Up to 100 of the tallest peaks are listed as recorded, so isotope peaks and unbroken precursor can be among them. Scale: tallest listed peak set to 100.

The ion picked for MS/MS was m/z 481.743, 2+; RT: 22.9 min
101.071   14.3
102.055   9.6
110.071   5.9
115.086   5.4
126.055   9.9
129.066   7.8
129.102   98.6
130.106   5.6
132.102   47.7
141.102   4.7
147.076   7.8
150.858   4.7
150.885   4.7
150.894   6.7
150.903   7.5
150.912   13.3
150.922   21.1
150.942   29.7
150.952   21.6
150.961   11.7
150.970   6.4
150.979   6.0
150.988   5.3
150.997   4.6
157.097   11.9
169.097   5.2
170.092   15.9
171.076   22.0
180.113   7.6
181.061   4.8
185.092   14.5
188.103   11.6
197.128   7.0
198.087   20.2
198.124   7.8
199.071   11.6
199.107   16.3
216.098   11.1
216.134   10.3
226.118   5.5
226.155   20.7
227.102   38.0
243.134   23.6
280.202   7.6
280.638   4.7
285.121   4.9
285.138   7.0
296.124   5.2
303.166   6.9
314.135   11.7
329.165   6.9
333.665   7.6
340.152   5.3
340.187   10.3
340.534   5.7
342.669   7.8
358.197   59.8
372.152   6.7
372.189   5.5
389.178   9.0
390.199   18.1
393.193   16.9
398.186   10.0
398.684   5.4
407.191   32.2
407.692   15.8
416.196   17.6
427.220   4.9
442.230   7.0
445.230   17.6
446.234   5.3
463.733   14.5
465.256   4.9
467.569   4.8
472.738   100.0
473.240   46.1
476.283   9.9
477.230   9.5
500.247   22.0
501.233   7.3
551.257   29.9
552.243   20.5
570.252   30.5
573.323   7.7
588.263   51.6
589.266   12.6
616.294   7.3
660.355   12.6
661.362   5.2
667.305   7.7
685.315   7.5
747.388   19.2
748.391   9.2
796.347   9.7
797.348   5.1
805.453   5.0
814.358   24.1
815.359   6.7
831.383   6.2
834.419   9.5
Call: QSSSKSPEL
Probability: 99%
Modifications: none | Monoisotopic mass: 961.4716 Da | Matched intensity: 57% | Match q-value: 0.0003 | Taxon: Homo sapiens | Neutral mass: 961.471 Da
Fragment annotation:
ion	m/z
a1	101.071
Imm-E	102.055
y1	132.102
internal SP-CO	157.097
internal SP	185.092
a2	188.103
b2-H2O	198.087
internal SK-H2O	198.124
b2-NH3	199.071
internal PE-CO	199.107
b2	216.098
internal SK	216.134
internal PE	227.102
y2-H2O	243.134
b3-H2O	285.121
internal SPE-H2O	296.124
internal SSK	303.166
internal SPE	314.135
y3-H2O	340.187
b7-H2O++	342.669
y3	358.197
b4-H2O	372.152
internal SSSK	390.199
b8-H2O++	407.191
b8-H2O++ iso1	407.692
b8++	416.196
y4-H2O	427.220
internal KSPE	442.230
y4	445.230
y4 iso1	446.234
precursor-H2O++	472.738
precursor-H2O++ iso1	473.240
b5-H2O	500.247
b5-NH3	501.233
y5	573.323
b6-NH3	588.263
b6-NH3 iso1	589.266
y6	660.355
y6 iso1	661.362
b7-NH3	685.315
y7	747.388
y7 iso1	748.391
b8-NH3	814.358
b8-NH3 iso1	815.359
b8	831.383
y8	834.419

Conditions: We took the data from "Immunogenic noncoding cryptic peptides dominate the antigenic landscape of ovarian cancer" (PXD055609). The material is from Homo sapiens. Was there a digestion step? No, the peptides were measured without protease treatment. These are HCD spectra acquired on Orbitrap Eclipse.